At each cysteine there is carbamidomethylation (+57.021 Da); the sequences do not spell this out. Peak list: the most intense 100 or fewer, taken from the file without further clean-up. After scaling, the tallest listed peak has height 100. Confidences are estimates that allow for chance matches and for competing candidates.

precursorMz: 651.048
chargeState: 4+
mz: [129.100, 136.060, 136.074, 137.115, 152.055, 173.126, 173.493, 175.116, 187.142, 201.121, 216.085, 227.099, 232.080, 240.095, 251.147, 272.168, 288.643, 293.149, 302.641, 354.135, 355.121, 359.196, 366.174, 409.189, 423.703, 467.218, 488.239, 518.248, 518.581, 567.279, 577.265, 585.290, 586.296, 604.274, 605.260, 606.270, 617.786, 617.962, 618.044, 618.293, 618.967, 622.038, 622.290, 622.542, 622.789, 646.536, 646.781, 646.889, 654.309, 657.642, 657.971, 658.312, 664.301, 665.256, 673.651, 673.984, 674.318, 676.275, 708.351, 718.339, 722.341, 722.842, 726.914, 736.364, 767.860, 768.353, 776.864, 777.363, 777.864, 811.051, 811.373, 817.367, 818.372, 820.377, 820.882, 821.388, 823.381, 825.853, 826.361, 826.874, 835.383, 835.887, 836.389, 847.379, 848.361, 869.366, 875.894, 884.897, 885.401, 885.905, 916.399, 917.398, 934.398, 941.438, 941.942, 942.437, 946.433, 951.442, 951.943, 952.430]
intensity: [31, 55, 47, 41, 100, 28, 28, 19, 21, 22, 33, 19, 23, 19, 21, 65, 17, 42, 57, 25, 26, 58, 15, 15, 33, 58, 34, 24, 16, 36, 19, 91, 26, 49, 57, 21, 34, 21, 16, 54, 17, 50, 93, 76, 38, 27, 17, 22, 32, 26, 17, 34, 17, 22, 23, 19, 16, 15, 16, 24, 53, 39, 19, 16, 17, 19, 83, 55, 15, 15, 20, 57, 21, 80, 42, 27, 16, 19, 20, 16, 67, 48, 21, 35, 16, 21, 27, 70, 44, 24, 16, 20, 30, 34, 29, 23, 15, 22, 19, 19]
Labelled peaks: y1 175.116; y2 272.168; y3 359.196; y4 488.239; y5 585.290; y5^2 293.149; y13^2 825.853; y14^2 869.366; b5 622.290; b8 951.442; y5-H2O 567.279; y6-H3PO4 654.309; y7-H3PO4 817.367; y7-H3PO4^2 409.189; y13-H3PO4^2 776.864; y14-H3PO4^2 820.377; y15-H3PO4^2 884.897; y16-H3PO4^2 941.438; b2-NH3 240.095; b3-H2O 354.135; b3-NH3 355.121; b4-H2O 467.218; b5-H2O 604.274; b5-NH3 605.260; b5-H2O^2 302.641; b6-NH3 718.339; b7-NH3 847.379; b7-H2O^2 423.703; b11-NH3^2 658.312; b12-NH3^2 722.341; b14-NH3^2 835.383; prec-H2O^4 646.536; prec-NH3^4 646.781; int(PE) 227.099; int(LH) 251.147; int(DLH) 366.174; int(PQRQPE) 736.364; Y immonium 136.074; y5 isotope 586.296; b5-NH3 isotope 606.270; b12-NH3^2 isotope 722.842; y13-H3PO4^2 isotope 777.363; y13-H3PO4^2 2nd isotope 777.864; y7-H3PO4 isotope 818.372; y14-H3PO4^2 isotope 820.882; y14-H3PO4^2 2nd isotope 821.388; y13^2 isotope 826.361; y13^2 2nd isotope 826.874; b14-NH3^2 isotope 835.887; b14-NH3^2 2nd isotope 836.389; y15-H3PO4^2 isotope 885.401; y15-H3PO4^2 2nd isotope 885.905; y16-H3PO4^2 isotope 941.942; y16-H3PO4^2 2nd isotope 942.437; b8 isotope 952.430
Suggested sequence: QQDLHLESPQRQPEYS[Phospho]PESPR
Conf.: 99%
Other contenders: n/a
Share of listed intensity explained: 63%
Protein's organism: Homo sapiens

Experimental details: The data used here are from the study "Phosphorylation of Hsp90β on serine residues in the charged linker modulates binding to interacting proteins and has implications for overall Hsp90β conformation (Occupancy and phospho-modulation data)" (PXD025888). The sample was obtained from Homo sapiens. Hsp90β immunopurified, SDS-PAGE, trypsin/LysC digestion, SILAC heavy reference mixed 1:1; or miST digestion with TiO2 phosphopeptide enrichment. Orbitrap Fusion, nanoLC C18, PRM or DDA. Spectra were acquired on Orbitrap Fusion.